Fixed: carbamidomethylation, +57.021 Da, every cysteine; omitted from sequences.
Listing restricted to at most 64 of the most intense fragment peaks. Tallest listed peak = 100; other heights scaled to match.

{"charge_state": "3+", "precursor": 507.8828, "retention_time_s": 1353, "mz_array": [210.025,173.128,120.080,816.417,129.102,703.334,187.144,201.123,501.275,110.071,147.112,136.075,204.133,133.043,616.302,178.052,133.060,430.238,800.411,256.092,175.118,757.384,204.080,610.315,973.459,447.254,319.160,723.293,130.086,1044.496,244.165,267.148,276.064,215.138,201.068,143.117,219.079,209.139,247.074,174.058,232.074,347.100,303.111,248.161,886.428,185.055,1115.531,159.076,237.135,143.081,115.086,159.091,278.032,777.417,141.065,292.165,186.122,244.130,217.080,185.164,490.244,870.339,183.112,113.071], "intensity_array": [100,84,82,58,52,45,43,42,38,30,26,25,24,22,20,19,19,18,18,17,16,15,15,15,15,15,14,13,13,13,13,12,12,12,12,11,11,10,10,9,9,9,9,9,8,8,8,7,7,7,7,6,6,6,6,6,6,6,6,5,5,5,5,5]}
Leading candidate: MDCAASEFYKDGK
Estimated probability: 99%
Modified residues: only the fixed ones | Elemental formula: C64H96N16O23S2 | Theoretical neutral mass: 1520.6276 Da | Mass error: -0.7 ppm | Explained intensity: 33% | Backbone bonds with an ion: 11 of 12 | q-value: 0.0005
Fragment matches: 120.080: immonium F | 129.102: y1-H2O | 130.086: y1-NH3 | 133.043: immonium C(cam) | 136.075: immonium Y | 147.112: y1 | 186.122: y2-H2O | 204.133: y2 | 219.079: a2 | 247.074: b2 | 303.111: CAA internal | 319.160: y3 | 347.100: DCA internal | 447.254: y4 | 610.315: y5 | 757.384: y6 | 886.428: y7 | 973.459: y8 | 1044.496: y9 | 1115.531: y10

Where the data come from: The sample: organism: human gut metagenome; material: feces (ex vivo cultured gut microbiota). The peptides come from proteins digested with trypsin. Precursors were fragmented using HCD; instrument: Orbitrap Exploris 480.